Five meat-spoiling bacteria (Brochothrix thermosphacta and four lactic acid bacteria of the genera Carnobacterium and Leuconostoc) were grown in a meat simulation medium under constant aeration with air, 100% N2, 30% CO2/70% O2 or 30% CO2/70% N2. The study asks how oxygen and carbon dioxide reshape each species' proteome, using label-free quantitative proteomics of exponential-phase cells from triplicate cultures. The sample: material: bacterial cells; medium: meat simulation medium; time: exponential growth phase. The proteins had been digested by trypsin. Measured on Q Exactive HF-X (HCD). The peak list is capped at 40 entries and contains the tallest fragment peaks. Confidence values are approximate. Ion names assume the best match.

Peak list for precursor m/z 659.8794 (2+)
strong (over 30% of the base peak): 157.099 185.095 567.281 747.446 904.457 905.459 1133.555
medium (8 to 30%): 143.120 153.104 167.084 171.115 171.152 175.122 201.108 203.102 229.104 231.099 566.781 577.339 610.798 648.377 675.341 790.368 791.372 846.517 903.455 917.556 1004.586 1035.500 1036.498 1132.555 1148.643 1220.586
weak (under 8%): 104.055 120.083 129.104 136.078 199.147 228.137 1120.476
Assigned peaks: 747.446 y7, 648.377 y6, 846.517 y8, 143.120 a2, 153.104 b2-H2O, 175.122 y1, 1004.586 y10, 917.556 y9, 171.115 b2, 577.339 y5, 1148.643 y12, 228.137 b3
Top candidate: GLGSSAVVATSITR
Confidence: 99%
Could also be: none
Modified residues: none
Elemental formula: C55H99N17O20
Monoisotopic mass: 1317.7252 Da
Cleavages seen: 9 of 13
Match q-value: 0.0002
Observed mass: 1317.744 Da